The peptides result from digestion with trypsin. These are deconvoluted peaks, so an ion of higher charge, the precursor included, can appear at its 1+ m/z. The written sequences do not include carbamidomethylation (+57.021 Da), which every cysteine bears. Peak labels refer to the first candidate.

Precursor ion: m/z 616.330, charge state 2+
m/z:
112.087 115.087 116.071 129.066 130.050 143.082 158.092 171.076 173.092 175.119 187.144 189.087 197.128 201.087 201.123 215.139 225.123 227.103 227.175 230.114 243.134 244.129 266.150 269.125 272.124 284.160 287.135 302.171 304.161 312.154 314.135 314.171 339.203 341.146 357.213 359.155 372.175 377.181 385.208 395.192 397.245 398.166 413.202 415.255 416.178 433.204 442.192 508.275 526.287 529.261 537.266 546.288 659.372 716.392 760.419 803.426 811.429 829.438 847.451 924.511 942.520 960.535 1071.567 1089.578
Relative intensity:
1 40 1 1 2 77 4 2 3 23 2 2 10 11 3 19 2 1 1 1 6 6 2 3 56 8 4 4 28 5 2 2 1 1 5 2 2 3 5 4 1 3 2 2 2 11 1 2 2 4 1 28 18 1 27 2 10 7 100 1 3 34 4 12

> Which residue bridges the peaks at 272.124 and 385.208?
They sit 113.084 apart, and that matches leucine or isoleucine (L/I) (residue mass 113.084).

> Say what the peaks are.
175.119,y1
304.161,y2
433.204,y3
546.288,y4
659.372,y5
760.419,y6
847.451,y7
960.535,y8
1089.578,y9
143.082,b2
272.124,b3
385.208,b4
158.092,y1-NH3
287.135,y2-NH3
416.178,y3-NH3
529.261,y4-NH3
829.438,y7-H2O
942.520,y8-H2O
1071.567,y9-H2O
115.087,a2
244.129,a3
357.213,a4
171.076,internal ST-H2O
173.092,internal AE-CO
187.144,internal TI-CO
189.087,internal ST
197.128,internal TI-H2O
201.087,internal AE
201.123,internal IS
215.139,internal TI
225.123,internal EI-H2O
227.175,internal IL
243.134,internal EI
284.160,internal IST-H2O
302.171,internal IST
314.171,internal AEI
372.175,internal LEE
415.255,internal ISTI
112.087,immonium R-NH3

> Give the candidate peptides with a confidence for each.
AAEISTILEER [0.99]

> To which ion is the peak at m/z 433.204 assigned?
You are looking at y3 at m/z 433.204, which corresponds to the last 3 residues (EER), charge 1+.

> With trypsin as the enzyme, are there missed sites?
The peptide contains none.

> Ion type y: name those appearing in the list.
y1, y2, y3, y4, y5, y6, y7, y8 and y9.